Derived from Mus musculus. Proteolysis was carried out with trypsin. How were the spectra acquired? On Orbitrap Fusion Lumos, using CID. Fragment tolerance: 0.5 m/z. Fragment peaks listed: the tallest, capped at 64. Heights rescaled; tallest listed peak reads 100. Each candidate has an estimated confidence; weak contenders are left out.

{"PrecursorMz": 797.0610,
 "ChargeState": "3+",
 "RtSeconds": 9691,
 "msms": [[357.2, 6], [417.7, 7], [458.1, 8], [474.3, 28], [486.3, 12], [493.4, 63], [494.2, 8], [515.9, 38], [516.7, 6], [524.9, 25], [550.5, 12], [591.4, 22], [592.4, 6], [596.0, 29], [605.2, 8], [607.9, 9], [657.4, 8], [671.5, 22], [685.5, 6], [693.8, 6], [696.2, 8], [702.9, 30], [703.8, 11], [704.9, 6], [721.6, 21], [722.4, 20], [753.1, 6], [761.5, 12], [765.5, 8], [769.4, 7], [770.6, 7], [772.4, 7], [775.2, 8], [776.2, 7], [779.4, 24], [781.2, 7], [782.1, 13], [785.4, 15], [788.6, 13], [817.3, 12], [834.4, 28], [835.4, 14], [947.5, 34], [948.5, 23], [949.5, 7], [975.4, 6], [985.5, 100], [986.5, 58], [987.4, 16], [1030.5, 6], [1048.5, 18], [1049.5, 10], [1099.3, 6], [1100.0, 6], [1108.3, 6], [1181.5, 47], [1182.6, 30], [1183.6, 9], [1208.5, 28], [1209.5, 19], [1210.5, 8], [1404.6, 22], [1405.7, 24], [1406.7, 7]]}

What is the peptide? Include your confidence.
(tmt)-EMC(cam)ALITC(cam)PVPAC(cam)GNPTIR (0.99)

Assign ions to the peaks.
474.3: b6 2+
486.3: y4
493.4: y9 2+
591.4: y11 2+
657.4: y6
671.5: y12 2+
693.8: b10-H2O 2+
702.9: b10 2+
769.4: y14-H2O 2+
817.3: y7
834.4: b5
835.4: b5 isotope
947.5: b6
948.5: b6 isotope
985.5: y9
986.5: y9 isotope
1030.5: b7-H2O
1048.5: b7
1049.5: b7 isotope
1181.5: y11
1182.6: y11 isotope
1208.5: b8
1209.5: b8 isotope
1404.6: b10

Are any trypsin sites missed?
No missed sites.

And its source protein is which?
Cysteine-rich motor neuron 1 protein (Crim1, Q9JLL0), residues 636 to 654.

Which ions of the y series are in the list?
y4, y6, y7, y9, y11 and y12.

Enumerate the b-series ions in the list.
b5, b6, b7, b8 and b10.